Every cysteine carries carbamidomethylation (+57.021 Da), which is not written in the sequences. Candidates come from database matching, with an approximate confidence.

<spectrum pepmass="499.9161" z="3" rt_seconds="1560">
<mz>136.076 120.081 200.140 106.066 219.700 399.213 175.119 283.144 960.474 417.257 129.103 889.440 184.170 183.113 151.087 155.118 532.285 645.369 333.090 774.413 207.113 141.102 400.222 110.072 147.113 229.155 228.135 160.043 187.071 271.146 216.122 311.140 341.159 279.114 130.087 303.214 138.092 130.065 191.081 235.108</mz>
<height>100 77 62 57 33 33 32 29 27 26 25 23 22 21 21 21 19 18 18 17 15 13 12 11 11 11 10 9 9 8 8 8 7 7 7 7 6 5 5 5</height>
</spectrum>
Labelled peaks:
136.076	imm. Y
120.081	imm. F
200.140	a_2
175.119	y_1
283.144	int. FY-CO
960.474	y_8
417.257	y_3
889.440	y_7
532.285	y_4
645.369	y_5
774.413	y_6
207.113	int. YA-CO
228.135	b_2
187.071	int. AD
311.140	int. FY
303.214	y_2
235.108	int. YA
Candidate: NLFYADELDNKR (99%)
PTMs: none
Chemical formula: C66H100N18O22
Calculated mass: 1496.7260 Da
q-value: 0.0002
Protein: Ubiquitin carboxyl-terminal hydrolase 2, putative (PF3D7_0516700, Q8I3U1)
Neutral mass: 1496.726 Da
Order taken from the database: N1-L2, F3-Y4

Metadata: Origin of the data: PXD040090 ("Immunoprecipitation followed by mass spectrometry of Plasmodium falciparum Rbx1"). The sample originates from Plasmodium falciparum 3D7. Recorded for this sample: genotype: episomal PfRbx1-myc expression; treatment: Myc-Trap immunoprecipitation; extract: anti-Myc immunoprecipitate eluate. The protein sample was treated with trypsin for digestion. Fragmentation was carried out by HCD, with Q Exactive HF as the instrument.